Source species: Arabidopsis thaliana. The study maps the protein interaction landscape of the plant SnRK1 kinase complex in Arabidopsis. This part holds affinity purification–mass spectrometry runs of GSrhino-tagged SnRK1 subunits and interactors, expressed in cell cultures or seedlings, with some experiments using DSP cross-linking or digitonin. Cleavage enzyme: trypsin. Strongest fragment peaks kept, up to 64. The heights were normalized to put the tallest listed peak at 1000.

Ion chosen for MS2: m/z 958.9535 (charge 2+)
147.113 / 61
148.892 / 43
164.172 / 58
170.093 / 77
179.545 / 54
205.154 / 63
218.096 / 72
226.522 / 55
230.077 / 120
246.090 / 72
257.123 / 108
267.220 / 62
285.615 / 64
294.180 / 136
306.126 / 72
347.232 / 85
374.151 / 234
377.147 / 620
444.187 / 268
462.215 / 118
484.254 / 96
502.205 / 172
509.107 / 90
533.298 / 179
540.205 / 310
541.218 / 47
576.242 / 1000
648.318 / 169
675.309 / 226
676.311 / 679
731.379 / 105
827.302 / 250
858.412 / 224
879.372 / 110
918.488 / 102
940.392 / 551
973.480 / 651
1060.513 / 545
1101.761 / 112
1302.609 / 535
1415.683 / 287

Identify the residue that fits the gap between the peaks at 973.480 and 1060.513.
The two peaks differ by 87.033; this matches serine (S), residue mass 87.032.

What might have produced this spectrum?
NMQQLNQSPDIDGELSK - 0.99

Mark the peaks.
147.113 (y1), 218.096 (a2), 246.090 (b2), 347.232 (y3), 374.151 (b3), 484.254 (int(QQLN)), 502.205 (b4), 533.298 (y5), 648.318 (y6), 858.412 (y8-H2O), 973.480 (y9), 1060.513 (y10), 1302.609 (y12), 1415.683 (y13)